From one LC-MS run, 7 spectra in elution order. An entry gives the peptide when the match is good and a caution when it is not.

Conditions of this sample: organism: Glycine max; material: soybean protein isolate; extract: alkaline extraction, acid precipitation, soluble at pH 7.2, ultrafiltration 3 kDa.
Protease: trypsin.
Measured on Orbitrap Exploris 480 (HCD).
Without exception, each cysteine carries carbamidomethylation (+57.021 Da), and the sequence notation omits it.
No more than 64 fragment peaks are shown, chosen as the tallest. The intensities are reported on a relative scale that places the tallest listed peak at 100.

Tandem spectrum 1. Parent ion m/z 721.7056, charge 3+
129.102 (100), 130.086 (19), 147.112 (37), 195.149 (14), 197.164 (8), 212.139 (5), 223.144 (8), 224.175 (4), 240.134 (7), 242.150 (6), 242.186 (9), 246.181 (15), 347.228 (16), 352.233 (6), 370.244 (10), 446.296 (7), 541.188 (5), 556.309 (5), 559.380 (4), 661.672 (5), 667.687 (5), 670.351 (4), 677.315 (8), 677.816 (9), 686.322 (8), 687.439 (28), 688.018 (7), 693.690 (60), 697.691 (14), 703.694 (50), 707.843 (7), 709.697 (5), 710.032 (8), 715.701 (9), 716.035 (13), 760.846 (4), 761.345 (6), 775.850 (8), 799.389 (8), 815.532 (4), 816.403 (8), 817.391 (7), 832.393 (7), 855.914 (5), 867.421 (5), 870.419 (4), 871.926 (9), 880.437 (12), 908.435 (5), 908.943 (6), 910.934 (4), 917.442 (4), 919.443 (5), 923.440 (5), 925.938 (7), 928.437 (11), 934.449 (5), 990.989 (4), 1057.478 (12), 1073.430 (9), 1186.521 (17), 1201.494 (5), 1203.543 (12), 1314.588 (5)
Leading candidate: no peptide assigned

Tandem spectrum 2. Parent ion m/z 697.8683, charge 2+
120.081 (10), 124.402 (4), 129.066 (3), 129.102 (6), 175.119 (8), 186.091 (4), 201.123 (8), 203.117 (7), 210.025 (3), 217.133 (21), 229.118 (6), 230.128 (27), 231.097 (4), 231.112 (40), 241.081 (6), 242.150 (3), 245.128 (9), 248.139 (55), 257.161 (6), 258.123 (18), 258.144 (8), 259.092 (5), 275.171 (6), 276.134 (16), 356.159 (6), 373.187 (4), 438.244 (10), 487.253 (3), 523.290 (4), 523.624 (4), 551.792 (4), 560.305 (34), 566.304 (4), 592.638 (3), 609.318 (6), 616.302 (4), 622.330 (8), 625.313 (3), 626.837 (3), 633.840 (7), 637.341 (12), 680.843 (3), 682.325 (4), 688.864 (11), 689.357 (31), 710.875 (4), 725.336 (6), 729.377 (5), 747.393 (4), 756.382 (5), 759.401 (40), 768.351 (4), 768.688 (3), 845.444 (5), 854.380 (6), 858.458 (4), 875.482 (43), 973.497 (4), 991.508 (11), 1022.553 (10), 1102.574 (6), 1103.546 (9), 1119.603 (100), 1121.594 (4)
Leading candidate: QFPFPRP(+15.99)PHQK
Estimated confidence: 0.25
Other candidates: QFPFPRPP(+15.99)HQK - 0.25; QFPFPRPPH(+15.99)QK - 0.20
Identified fragments for the first candidate:
120.081 10 Imm-F
124.402 4 ?
129.066 3 ?
129.102 6 y1-H2O
175.119 8 ?
186.091 4 ?
201.123 8 ?
203.117 7 ?
210.025 3 ?
217.133 21 int(FP-CO)
229.118 6 ?
230.128 27 ?
231.097 4 ?
231.112 40 ?
241.081 6 ?
242.150 3 ?
245.128 9 int(FP)
248.139 55 a2
257.161 6 y2-H2O
258.123 18 b2-H2O
258.144 8 y2-NH3
259.092 5 ?
275.171 6 y2
276.134 16 b2
356.159 6 b3-NH3
373.187 4 b3
438.244 10 y7 2+
487.253 3 ?
523.290 4 ?
523.624 4 ?
551.792 4 ?
560.305 34 y9 2+
566.304 4 ?
592.638 3 ?
609.318 6 ?
616.302 4 b10-NH3 2+
622.330 8 y5
625.313 3 ?
626.837 3 ?
633.840 7 y10 2+
637.341 12 ?
680.843 3 ?
682.325 4 ?
688.864 11 p-H2O 2+
689.357 31 p-NH3 2+
710.875 4 ?
725.336 6 ?
729.377 5 int(PRP(+15.99)PHQ)
747.393 4 ?
756.382 5 b6-NH3
759.401 40 ?
768.351 4 ?
768.688 3 ?
845.444 5 ?
854.380 6 ?
858.458 4 y7-NH3
875.482 43 y7
973.497 4 ?
991.508 11 ?
1022.553 10 y8
1102.574 6 ?
1103.546 9 b9-NH3
1119.603 100 y9
1121.594 4 ?

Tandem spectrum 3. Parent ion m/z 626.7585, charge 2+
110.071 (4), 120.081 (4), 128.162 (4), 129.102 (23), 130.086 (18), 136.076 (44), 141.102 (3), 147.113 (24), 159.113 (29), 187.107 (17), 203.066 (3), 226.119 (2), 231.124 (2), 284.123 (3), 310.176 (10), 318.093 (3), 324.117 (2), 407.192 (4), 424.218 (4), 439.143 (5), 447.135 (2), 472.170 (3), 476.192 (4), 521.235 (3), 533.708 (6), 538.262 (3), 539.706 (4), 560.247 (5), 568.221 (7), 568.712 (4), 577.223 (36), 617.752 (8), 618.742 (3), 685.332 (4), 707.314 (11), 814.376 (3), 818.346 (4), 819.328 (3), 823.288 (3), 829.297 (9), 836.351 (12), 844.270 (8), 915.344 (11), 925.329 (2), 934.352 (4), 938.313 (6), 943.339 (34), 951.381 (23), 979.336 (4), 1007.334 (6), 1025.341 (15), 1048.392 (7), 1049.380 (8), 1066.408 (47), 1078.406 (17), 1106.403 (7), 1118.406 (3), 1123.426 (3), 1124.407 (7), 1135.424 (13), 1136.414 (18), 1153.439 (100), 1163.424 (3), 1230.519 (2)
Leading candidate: VSDDEFNNYK with a sodium ion in place of a proton (+21.982 Da); the site is not settled
Estimated confidence: 0.90
Identified fragments:
110.071 4 ?
120.081 4 Imm-F
128.162 4 ?
129.102 23 y1-H2O
130.086 18 y1-NH3
136.076 44 Imm-Y
141.102 3 ?
147.113 24 y1
159.113 29 a2
187.107 17 b2
203.066 3 int(SD)
226.119 2 ?
231.124 2 ?
284.123 3 b3-H2O
310.176 10 y2
318.093 3 ?
324.117 2 ?
407.192 4 y3-NH3
424.218 4 y3
439.143 5 b4
447.135 2 ?
472.170 3 ?
476.192 4 y7 2+
521.235 3 y4-NH3
533.708 6 y8 2+
538.262 3 y4
539.706 4 ?
560.247 5 ?
568.221 7 y9-H2O 2+
568.712 4 y9-NH3 2+
577.223 36 y9 2+
617.752 8 p-H2O 2+
618.742 3 ?
685.332 4 y5
707.314 11 ?
814.376 3 y6
818.346 4 ?
819.328 3 ?
823.288 3 ?
829.297 9 b7
836.351 12 ?
844.270 8 ?
915.344 11 a8
925.329 2 b8-H2O
934.352 4 y7-NH3
938.313 6 ?
943.339 34 b8
951.381 23 y7
979.336 4 ?
1007.334 6 ?
1025.341 15 ?
1048.392 7 y8-H2O
1049.380 8 y8-NH3
1066.408 47 y8
1078.406 17 a9
1106.403 7 b9
1118.406 3 ?
1123.426 3 ?
1124.407 7 ?
1135.424 13 y9-H2O
1136.414 18 y9-NH3
1153.439 100 y9
1163.424 3 ?
1230.519 2 ?

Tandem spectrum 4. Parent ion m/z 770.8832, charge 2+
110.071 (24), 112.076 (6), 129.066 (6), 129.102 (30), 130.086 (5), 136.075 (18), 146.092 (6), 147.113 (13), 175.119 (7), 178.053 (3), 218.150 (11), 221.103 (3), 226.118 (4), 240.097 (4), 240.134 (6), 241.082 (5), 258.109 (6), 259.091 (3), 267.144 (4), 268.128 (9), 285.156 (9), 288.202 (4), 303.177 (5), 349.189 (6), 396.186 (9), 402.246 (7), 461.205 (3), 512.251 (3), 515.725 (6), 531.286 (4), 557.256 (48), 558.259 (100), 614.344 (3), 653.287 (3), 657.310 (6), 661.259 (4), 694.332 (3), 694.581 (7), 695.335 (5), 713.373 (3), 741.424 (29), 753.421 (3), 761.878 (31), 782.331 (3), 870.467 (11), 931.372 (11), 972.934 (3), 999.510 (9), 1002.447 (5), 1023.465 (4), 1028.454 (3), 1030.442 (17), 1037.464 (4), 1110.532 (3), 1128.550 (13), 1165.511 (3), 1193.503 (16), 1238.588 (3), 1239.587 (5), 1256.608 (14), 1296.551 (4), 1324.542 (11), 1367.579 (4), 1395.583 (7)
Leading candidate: QK(+27.99)QEEEPLEVQR
Estimated confidence: 0.65
Other candidates: (+27.99)-QKQEEEPLEVQR - 0.25
Identified fragments for the first candidate:
110.071 24 ?
112.076 6 ?
129.066 6 ?
129.102 30 ?
130.086 5 ?
136.075 18 ?
146.092 6 ?
147.113 13 ?
175.119 7 y1
178.053 3 ?
218.150 11 ?
221.103 3 ?
226.118 4 ?
240.097 4 ?
240.134 6 ?
241.082 5 ?
258.109 6 ?
259.091 3 ?
267.144 4 b2-H2O
268.128 9 b2-NH3
285.156 9 b2
288.202 4 ?
303.177 5 y2
349.189 6 ?
396.186 9 b3-NH3
402.246 7 y3
461.205 3 ?
512.251 3 ?
515.725 6 ?
531.286 4 y4
557.256 48 ?
558.259 100 ?
614.344 3 ?
653.287 3 b5-H2O
657.310 6 ?
661.259 4 ?
694.332 3 ?
694.581 7 ?
695.335 5 ?
713.373 3 ?
741.424 29 y6
753.421 3 ?
761.878 31 p-H2O 2+
782.331 3 b6-H2O
870.467 11 y7
931.372 11 ?
972.934 3 ?
999.510 9 y8
1002.447 5 ?
1023.465 4 ?
1028.454 3 ?
1030.442 17 ?
1037.464 4 ?
1110.532 3 y9-H2O
1128.550 13 y9
1165.511 3 ?
1193.503 16 ?
1238.588 3 b10
1239.587 5 y10-NH3
1256.608 14 y10
1296.551 4 ?
1324.542 11 ?
1367.579 4 ?
1395.583 7 ?

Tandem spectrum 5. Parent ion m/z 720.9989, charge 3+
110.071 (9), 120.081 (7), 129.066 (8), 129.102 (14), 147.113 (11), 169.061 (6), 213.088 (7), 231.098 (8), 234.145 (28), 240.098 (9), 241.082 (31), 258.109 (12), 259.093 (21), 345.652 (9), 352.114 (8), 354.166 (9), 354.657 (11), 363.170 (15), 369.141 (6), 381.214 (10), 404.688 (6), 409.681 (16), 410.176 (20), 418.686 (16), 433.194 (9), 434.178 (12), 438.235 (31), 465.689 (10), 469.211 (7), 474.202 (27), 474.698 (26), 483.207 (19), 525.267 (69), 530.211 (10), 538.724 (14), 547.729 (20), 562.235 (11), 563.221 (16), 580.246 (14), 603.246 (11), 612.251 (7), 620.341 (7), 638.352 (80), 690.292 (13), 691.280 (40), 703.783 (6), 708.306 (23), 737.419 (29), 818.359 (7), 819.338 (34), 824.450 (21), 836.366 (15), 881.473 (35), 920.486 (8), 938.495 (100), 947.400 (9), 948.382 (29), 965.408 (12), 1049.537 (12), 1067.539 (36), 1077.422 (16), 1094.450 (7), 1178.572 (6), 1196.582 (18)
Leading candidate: QGQHQ(+0.98)QQEEEGGSVLSGFSK
Estimated confidence: 0.85
Other candidates: QGQ(+0.98)HQQQEEEGGSVLSGFSK - 0.15
Cleavages seen: 15 of 19; Protein's organism: Glycine max; Residues the ladder does not order: Q1-Q5
Identified fragments for the first candidate:
110.071 9 Imm-H
120.081 7 Imm-F
129.066 8 ?
129.102 14 y1-H2O
147.113 11 y1
169.061 6 b2-NH3
213.088 7 ?
231.098 8 int(EE-CO)
234.145 28 y2
240.098 9 ?
241.082 31 int(EE-H2O)
258.109 12 int(Q(+0.98)Q)
259.093 21 int(EE)
345.652 9 b6-H2O 2+
352.114 8 ?
354.166 9 ?
354.657 11 b6 2+
363.170 15 ?
369.141 6 ?
381.214 10 y3
404.688 6 ?
409.681 16 b7-H2O 2+
410.176 20 b7-NH3 2+
418.686 16 b7 2+
433.194 9 b4-H2O
434.178 12 b4-NH3
438.235 31 y4
465.689 10 ?
469.211 7 ?
474.202 27 b8-H2O 2+
474.698 26 b8-NH3 2+
483.207 19 b8 2+
525.267 69 y5
530.211 10 ?
538.724 14 b9-H2O 2+
547.729 20 b9 2+
562.235 11 b5-H2O
563.221 16 b5-NH3
580.246 14 b5
603.246 11 b10-H2O 2+
612.251 7 b10 2+
620.341 7 y6-H2O
638.352 80 y6
690.292 13 b6-H2O
691.280 40 b6-NH3
703.783 6 b13-H2O 2+
708.306 23 b6
737.419 29 y7
818.359 7 b7-H2O
819.338 34 b7-NH3
824.450 21 y8
836.366 15 b7
881.473 35 y9
920.486 8 y10-H2O
938.495 100 y10
947.400 9 b8-H2O
948.382 29 b8-NH3
965.408 12 b8
1049.537 12 y11-H2O
1067.539 36 y11
1077.422 16 b9-NH3
1094.450 7 b9
1178.572 6 y12-H2O
1196.582 18 y12

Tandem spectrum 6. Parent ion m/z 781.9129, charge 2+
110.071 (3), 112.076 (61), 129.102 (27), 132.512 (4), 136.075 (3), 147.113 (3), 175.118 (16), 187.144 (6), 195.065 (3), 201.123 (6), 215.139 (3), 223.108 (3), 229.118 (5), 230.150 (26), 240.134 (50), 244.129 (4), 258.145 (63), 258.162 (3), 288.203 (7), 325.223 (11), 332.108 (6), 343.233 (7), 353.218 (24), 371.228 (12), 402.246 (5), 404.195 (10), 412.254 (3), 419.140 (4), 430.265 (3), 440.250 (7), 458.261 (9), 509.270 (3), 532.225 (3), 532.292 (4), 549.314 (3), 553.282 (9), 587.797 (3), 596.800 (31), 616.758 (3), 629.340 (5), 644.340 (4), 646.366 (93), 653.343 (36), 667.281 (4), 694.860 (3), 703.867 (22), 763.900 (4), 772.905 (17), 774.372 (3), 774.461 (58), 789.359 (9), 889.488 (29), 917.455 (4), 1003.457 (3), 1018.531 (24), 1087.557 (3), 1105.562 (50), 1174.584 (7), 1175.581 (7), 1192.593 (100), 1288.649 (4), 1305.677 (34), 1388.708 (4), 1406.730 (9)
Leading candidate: K(+27.99)TISSEDKPFNLR
Estimated confidence: 0.90
Cleavages seen: 12 of 12; Residues the ladder does not order: none
Identified fragments:
110.071 3 ?
112.076 61 ?
129.102 27 a1
132.512 4 ?
136.075 3 ?
147.113 3 ?
175.118 16 y1
187.144 6 int(TI-CO)
195.065 3 ?
201.123 6 int(IS)
215.139 3 int(TI)
223.108 3 ?
229.118 5 ?
230.150 26 a2
240.134 50 b2-H2O
244.129 4 int(DK)
258.145 63 b2
258.162 3 ?
288.203 7 y2
325.223 11 ?
332.108 6 int(SED)
343.233 7 a3
353.218 24 b3-H2O
371.228 12 b3
402.246 5 y3
404.195 10 ?
412.254 3 ?
419.140 4 int(SSED)
430.265 3 a4
440.250 7 b4-H2O
458.261 9 b4
509.270 3 ?
532.225 3 ?
532.292 4 y4-NH3
549.314 3 y4
553.282 9 y9 2+
587.797 3 y10-H2O 2+
596.800 31 y10 2+
616.758 3 ?
629.340 5 y5-NH3
644.340 4 y11-H2O 2+
646.366 93 y5
653.343 36 y11 2+
667.281 4 ?
694.860 3 b12 2+
703.867 22 y12 2+
763.900 4 ?
772.905 17 p-H2O 2+
774.372 3 ?
774.461 58 y6
789.359 9 b7
889.488 29 y7
917.455 4 b8
1003.457 3 ?
1018.531 24 y8
1087.557 3 y9-H2O
1105.562 50 y9
1174.584 7 y10-H2O
1175.581 7 y10-H2O iso1
1192.593 100 y10
1288.649 4 y11-NH3
1305.677 34 y11
1388.708 4 b12
1406.730 9 y12

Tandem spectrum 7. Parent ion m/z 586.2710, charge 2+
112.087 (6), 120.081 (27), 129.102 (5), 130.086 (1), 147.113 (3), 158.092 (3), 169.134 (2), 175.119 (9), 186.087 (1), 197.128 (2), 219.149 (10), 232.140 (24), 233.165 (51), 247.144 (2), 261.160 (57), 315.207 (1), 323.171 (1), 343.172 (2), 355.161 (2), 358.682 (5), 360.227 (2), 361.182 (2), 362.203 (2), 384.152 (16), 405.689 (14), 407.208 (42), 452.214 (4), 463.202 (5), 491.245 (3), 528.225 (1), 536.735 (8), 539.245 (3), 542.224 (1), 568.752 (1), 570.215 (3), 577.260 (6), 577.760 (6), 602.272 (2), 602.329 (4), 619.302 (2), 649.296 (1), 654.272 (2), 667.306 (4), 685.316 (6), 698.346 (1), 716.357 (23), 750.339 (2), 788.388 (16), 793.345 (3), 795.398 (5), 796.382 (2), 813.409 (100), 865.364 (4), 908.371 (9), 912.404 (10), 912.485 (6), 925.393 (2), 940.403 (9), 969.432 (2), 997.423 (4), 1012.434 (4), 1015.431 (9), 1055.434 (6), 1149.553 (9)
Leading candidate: VFDGELQEGR, carrying a sodium ion in place of a proton (+21.982 Da) at an undetermined site
Estimated confidence: 0.90
Protein's organism: Glycine max
Identified fragments:
112.087 6 Imm-R-NH3
120.081 27 Imm-F
129.102 5 ?
130.086 1 ?
147.113 3 ?
158.092 3 y1-NH3
169.134 2 ?
175.119 9 y1
186.087 1 ?
197.128 2 ?
219.149 10 a2
232.140 24 y2
233.165 51 ?
247.144 2 b2
261.160 57 ?
315.207 1 ?
323.171 1 ?
343.172 2 y3-H2O
355.161 2 ?
358.682 5 ?
360.227 2 ?
361.182 2 y3
362.203 2 ?
384.152 16 b3
405.689 14 ?
407.208 42 ?
452.214 4 ?
463.202 5 y8 2+
491.245 3 ?
528.225 1 y9-NH3 2+
536.735 8 y9 2+
539.245 3 ?
542.224 1 a5
568.752 1 ?
570.215 3 b5
577.260 6 p-H2O 2+
577.760 6 p-NH3 2+
602.272 2 ?
602.329 4 y5
619.302 2 ?
649.296 1 ?
654.272 2 ?
667.306 4 ?
685.316 6 ?
698.346 1 ?
716.357 23 ?
750.339 2 ?
788.388 16 y7
793.345 3 b7-H2O
795.398 5 ?
796.382 2 ?
813.409 100 ?
865.364 4 ?
908.371 9 y8-NH3
912.404 10 a8
912.485 6 ?
925.393 2 y8
940.403 9 b8
969.432 2 a9
997.423 4 b9
1012.434 4 ?
1015.431 9 ?
1055.434 6 y9-NH3
1149.553 9 ?